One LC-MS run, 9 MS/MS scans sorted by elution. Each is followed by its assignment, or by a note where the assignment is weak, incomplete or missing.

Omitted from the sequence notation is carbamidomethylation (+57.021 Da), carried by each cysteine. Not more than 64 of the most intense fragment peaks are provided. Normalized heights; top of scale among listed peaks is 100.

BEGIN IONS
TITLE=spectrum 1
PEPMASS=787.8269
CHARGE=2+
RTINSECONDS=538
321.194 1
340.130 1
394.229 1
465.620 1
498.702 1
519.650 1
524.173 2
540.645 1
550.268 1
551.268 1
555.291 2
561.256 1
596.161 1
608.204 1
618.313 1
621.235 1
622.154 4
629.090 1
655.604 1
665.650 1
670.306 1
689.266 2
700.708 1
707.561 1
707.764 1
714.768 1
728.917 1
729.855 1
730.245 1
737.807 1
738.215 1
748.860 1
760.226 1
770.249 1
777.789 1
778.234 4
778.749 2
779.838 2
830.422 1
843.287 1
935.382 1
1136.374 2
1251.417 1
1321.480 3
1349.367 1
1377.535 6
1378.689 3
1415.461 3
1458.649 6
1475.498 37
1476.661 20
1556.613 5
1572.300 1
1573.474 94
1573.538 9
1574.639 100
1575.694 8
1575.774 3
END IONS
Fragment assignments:
- 498.702: y9^2+
- 618.313: y6
- 714.768: b13^2+
- 843.287: b7
- 1321.480: y12
- 1574.639: precursor
Sequences that fit:
1. RPSAS(ph)S(ph)PNNNTAAK - weak, 50%
2. RPS(ph)ASS(ph)PNNNTAAK - very weak, 20%
3. RPSASS(ph)PNNNT(ph)AAK - very weak, 5%
4. RPS(ph)AS(ph)SPNNNTAAK - very weak, 5%

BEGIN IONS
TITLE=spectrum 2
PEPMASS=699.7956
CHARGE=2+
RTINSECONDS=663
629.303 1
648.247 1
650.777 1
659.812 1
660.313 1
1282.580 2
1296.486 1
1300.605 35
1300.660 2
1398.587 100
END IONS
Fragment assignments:
- 1398.587: precursor
Sequences that fit:
1. IRDTS(ph)QEPCGR - very weak, 35%
2. IRDT(ph)SQEPCGR - very weak, 25%

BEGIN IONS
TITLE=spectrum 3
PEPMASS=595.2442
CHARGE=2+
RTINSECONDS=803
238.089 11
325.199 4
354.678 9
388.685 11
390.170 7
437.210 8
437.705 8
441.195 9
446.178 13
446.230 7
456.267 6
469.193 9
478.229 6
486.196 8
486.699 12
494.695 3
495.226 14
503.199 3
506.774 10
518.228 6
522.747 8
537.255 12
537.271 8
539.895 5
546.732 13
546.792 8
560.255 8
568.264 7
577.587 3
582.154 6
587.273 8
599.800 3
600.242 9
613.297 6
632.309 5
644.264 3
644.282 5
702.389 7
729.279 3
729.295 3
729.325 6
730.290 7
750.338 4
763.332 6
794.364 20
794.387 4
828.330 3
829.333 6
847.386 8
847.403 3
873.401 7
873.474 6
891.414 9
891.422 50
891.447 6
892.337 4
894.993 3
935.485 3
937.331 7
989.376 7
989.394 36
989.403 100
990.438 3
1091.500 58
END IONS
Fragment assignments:
- 486.196: y8-18^2+
- 600.242: y5
- 729.279: y6
- 794.364: y7-98
- 891.422: y8-98
- 892.337: y7
- 989.394: y8
Sequences that fit:
1. AEPYETS(ph)QGK - weak, 50%
2. AEPYET(ph)SQGK - weak, 40%

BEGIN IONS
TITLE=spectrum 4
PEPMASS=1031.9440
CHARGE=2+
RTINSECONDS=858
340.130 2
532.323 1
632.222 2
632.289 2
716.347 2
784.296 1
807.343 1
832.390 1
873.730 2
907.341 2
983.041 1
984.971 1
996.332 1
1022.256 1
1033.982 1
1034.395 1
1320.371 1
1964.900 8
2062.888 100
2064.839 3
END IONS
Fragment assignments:
- 632.222: b6
- 632.289: y12^2+
- 716.347: y14^2+
- 807.343: y8
- 2062.888: precursor
Sequences that fit:
1. GSQEDDPAATQRPPS(ph)NGGAK - weak, 55%

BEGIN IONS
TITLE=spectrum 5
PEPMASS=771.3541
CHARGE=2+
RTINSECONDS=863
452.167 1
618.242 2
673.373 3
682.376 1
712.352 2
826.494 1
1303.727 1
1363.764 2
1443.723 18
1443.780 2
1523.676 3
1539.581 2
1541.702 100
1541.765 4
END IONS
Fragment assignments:
- 452.167: b3
- 618.242: b5-98
- 826.494: y7
- 1541.702: precursor
Sequences that fit:
1. RQS(ph)PS(ph)PSTRPIR - weak, 60%

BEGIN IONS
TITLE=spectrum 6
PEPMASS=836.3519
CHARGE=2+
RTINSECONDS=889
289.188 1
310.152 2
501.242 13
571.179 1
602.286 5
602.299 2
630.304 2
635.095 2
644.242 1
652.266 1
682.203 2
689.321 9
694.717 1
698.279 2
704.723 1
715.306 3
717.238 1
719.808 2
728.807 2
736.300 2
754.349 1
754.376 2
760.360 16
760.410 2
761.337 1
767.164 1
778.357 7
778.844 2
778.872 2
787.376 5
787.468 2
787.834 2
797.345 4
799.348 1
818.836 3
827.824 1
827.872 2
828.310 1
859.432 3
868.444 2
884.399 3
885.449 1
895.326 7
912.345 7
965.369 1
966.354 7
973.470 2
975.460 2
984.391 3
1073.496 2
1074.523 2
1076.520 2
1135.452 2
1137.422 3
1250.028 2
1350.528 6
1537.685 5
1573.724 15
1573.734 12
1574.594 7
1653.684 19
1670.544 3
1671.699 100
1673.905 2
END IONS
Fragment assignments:
- 501.242: y4
- 602.286: y5
- 682.203: b7-17
- 689.321: y6
- 715.306: b8-98
- 719.808: y14-18^2+
- 728.807: y14^2+
- 760.360: y7
- 859.432: y8
- 895.326: b9-17
- 912.345: b9
- 965.369: b10-18
- 966.354: b10-17
- 973.470: y9
- 1073.496: b12-98
- 1074.523: y10
- 1671.699: precursor
Sequences that fit:
1. QSSGS(ph)ATNVASTPDNR - moderate, 70%
2. QSS(ph)GSATNVASTPDNR - very weak, 20%

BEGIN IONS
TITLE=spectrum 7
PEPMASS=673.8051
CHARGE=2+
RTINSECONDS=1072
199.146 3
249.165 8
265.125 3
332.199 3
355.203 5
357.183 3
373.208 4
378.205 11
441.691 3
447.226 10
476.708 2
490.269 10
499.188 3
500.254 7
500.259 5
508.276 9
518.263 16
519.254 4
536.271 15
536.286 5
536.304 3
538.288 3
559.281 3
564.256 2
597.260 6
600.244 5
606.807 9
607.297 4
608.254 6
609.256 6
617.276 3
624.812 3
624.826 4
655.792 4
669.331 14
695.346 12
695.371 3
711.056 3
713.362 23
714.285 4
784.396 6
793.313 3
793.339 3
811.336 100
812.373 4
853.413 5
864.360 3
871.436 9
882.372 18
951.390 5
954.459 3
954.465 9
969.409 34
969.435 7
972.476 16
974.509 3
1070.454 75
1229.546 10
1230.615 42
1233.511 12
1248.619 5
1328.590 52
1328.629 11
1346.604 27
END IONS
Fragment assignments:
- 332.199: y3
- 357.183: y7-98^2+
- 378.205: b3
- 441.691: y8^2+
- 447.226: b4-18
- 499.188: y4
- 508.276: a5
- 518.263: b5-18
- 536.271: b5
- 600.244: y5
- 608.254: y11-18^2+
- 624.812: precursor-98^2+
- 713.362: y7-98
- 714.285: y6
- 784.396: y8-98
- 793.313: y7-18
- 811.336: y7
- 864.360: y8-18
- 871.436: y9-98
- 882.372: y8
- 951.390: y9-18
- 969.409: y9
- 972.476: y10-98
- 1070.454: y10
- 1233.511: y11
- 1346.604: precursor
Sequences that fit:
1. LYTSAPNTS(ph)QGK - strong, 90%
2. LYTSAPNT(ph)SQGK - very weak, 10%
Formula: C54H88N15O23P; Theoretical neutral mass: 1345.5915 Da; Cleavages seen: 9 of 11

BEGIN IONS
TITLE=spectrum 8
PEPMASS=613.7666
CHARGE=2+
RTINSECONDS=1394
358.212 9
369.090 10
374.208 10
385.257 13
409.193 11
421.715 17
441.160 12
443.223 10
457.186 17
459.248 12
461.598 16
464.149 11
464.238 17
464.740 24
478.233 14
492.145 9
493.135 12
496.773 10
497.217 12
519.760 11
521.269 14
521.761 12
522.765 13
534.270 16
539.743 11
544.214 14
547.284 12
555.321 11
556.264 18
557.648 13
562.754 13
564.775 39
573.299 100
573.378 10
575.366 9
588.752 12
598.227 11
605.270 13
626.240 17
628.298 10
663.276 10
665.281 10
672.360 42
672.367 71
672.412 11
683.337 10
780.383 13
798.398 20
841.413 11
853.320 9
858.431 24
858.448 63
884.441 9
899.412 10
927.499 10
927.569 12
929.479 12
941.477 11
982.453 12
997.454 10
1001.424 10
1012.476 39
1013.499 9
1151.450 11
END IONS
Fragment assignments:
- 358.212: y4
- 457.186: b4-98
- 464.238: y9-18^2+
- 564.775: precursor-98^2+
- 573.299: y6
- 672.367: y7
- 841.413: y8-17
- 858.448: y8
Sequences that fit:
1. S(ph)NSWVNTGGPK - weak, 60%
2. SNS(ph)WVNTGGPK - weak, 40%

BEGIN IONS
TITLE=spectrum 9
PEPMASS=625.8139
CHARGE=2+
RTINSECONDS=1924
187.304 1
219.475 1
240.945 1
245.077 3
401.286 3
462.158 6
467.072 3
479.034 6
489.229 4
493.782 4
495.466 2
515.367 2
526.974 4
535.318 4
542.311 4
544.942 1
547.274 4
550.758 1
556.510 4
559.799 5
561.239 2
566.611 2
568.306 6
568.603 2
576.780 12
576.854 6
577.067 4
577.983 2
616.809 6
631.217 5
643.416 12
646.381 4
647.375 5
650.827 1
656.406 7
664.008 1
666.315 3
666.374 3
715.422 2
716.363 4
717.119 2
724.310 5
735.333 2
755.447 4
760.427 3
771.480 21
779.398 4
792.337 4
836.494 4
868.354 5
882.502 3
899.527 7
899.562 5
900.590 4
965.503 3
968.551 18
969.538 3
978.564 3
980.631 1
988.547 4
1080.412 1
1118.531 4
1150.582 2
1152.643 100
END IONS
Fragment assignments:
- 401.286: y3
- 493.782: y8^2+
- 542.311: y9^2+
- 616.809: precursor-18^2+
- 643.416: y5
- 771.480: y6
- 882.502: y7-17
- 899.527: y7
- 968.551: y8-18
- 969.538: y8-17
Sequences that fit:
1. S(ph)PSQQEILLR - very strong, 98%
Formula: C50H88N15O20P; Theoretical neutral mass: 1249.6068 Da; Cleavages seen: 6 of 9

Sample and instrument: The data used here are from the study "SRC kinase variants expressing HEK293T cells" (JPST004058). The sample was sourced from Homo sapiens. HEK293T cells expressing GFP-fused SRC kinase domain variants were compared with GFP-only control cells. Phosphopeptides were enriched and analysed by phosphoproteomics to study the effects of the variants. Lysate digested with EasyPep Mini kit; phosphopeptides enriched with High-Select TiO2 kit; LC-MS/MS. Experimental condition: strain: HEK293T; material: cell lysate; extract: TiO2 phosphopeptide enrichment; genotype: GFP only (control). The peptides come from proteins digested with trypsin.